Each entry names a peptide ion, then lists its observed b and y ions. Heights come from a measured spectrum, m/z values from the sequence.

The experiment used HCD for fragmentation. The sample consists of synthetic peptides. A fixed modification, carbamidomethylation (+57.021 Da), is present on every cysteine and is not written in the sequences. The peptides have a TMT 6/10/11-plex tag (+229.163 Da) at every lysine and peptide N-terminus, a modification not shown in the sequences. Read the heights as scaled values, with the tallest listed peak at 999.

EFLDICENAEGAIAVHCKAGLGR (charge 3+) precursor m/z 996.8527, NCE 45
{175.119, 100} "y1"
{232.140, 20} "y2"
{359.213, 410} "b1"
{402.246, 50} "y4"
{473.283, 50} "y5"
{506.281, 260} "b2"
{619.365, 150} "b3"
{734.392, 999} "b4"
{830.541, 30} "y6"
{834.464, 60} "y14++"
{847.476, 250} "b5"
{990.572, 50} "y7"
{1007.507, 90} "b6"
{1127.630, 80} "y8"
{1136.550, 30} "b7"
{1226.699, 40} "y9"
{1250.592, 30} "b8"
{1297.736, 60} "y10"
{1538.879, 30} "y13"

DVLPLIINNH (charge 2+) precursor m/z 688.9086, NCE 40
{156.077, 619} "y1"
{270.120, 170} "y2"
{345.197, 300} "b1"
{384.163, 120} "y3"
{444.266, 519} "b2"
{497.247, 50} "y4"
{557.350, 999} "b3"
{610.331, 10} "y5"
{654.402, 170} "b4"
{767.486, 689} "b5"
{880.570, 250} "b6"
{993.655, 40} "b7"
{1107.698, 20} "b8"
{1221.740, 10} "b9"

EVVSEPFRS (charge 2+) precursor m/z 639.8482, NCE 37
{359.213, 410} "b1"
{409.219, 20} "y3"
{458.281, 270} "b2"
{506.272, 999} "y4"
{557.350, 270} "b3"
{587.327, 20} "b8++"
{644.382, 340} "b4"
{722.347, 70} "y6"
{773.424, 609} "b5"
{821.415, 120} "y7"
{870.477, 30} "b6"
{920.484, 160} "y8"

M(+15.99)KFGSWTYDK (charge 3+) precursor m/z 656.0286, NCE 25
{367.735, 59} "b2++"
{376.276, 999} "y1"
{377.206, 71} "b1"
{378.210, 24} "y4++"
{441.270, 143} "b3++"
{469.780, 107} "b4++"
{491.303, 333} "y2"
{513.296, 262} "b5++"
{606.336, 428} "b6++"
{654.366, 464} "y3"
{738.391, 250} "b8++"
{755.414, 523} "y4"
{795.440, 238} "y9++"
{795.905, 785} "b9++"
{941.493, 178} "y5"
{1028.525, 83} "y6"
{1085.547, 119} "y7"
{1232.615, 59} "y8"

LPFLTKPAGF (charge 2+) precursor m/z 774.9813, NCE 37
{343.254, 999} "b1"
{391.198, 110} "y4"
{440.307, 40} "b2"
{579.886, 240} "b6++"
{587.375, 100} "b3"
{603.858, 50} "y9++"
{628.413, 20} "b7++"
{663.931, 70} "b8++"
{692.442, 50} "b9++"
{700.460, 100} "b4"
{748.456, 190} "y5"
{801.507, 70} "b5"
{849.503, 210} "y6"
{962.587, 120} "y7"
{1109.656, 70} "y8"
{1158.765, 10} "b6"
{1206.708, 679} "y9"

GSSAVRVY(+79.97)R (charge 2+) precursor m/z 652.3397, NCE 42
{175.119, 929} "y1"
{287.192, 330} "b1"
{374.224, 260} "b2"
{394.235, 779} "b6++"
{418.149, 220} "y2"
{443.769, 240} "b7++"
{461.256, 310} "b3"
{509.247, 100} "y8++"
{517.217, 430} "y3"
{532.293, 999} "b4"
{565.284, 649} "b8++"
{787.462, 140} "b6"
{843.424, 100} "y6"
{930.456, 120} "y7"

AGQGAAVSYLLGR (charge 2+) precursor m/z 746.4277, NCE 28
{175.119, 609} "y1"
{232.140, 320} "y2"
{301.207, 959} "b1"
{358.229, 500} "b2"
{486.287, 709} "b3"
{543.309, 210} "b4"
{614.346, 500} "b5"
{685.383, 509} "b6"
{784.451, 649} "b7"
{871.484, 360} "b8"
{1006.568, 769} "y10"
{1034.547, 380} "b9"
{1134.627, 330} "y11"
{1147.631, 519} "b10"
{1191.648, 999} "y12"
{1317.736, 260} "b12"

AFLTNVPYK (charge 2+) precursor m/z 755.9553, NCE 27
{301.207, 240} "b1"
{376.276, 170} "y1"
{448.276, 240} "b2"
{539.339, 30} "y2"
{561.360, 230} "b3"
{636.392, 999} "y3"
{662.407, 140} "b4"
{735.460, 140} "y4"
{776.450, 290} "b5"
{849.503, 120} "y5"
{875.519, 500} "b6"
{950.551, 160} "y6"
{1063.635, 80} "y7"
{1135.635, 30} "b8"
{1210.703, 80} "y8"

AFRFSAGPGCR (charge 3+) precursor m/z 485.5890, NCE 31
{175.119, 549} "y1"
{245.116, 280} "y4++"
{273.626, 200} "y5++"
{301.207, 140} "b1"
{302.692, 619} "b3++"
{309.145, 30} "y6++"
{335.150, 30} "y2"
{352.661, 20} "y7++"
{376.226, 70} "b4++"
{392.171, 140} "y3"
{419.742, 110} "b5++"
{426.195, 20} "y8++"
{448.276, 190} "b2"
{455.261, 579} "b6++"
{483.772, 749} "b7++"
{489.224, 509} "y4"
{504.246, 20} "y9++"
{532.298, 100} "b8++"
{546.245, 879} "y5"
{560.809, 999} "b9++"
{577.780, 130} "y10++"
{617.282, 519} "y6"
{640.824, 599} "b10++"
{704.314, 420} "y7"
{851.383, 370} "y8"
{909.514, 20} "b6"
{966.536, 40} "b7"
{1120.610, 20} "b9"

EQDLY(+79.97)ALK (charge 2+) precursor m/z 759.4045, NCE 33
{359.213, 490} "b1"
{376.276, 789} "y1"
{487.271, 310} "b2"
{489.360, 200} "y2"
{560.397, 240} "y3"
{602.298, 999} "b3"
{715.382, 220} "b4"
{803.427, 210} "y4"
{916.511, 529} "y5"
{958.412, 170} "b5"
{1029.449, 180} "b6"
{1031.538, 170} "y6"
{1142.533, 370} "b7"
{1159.596, 60} "y7"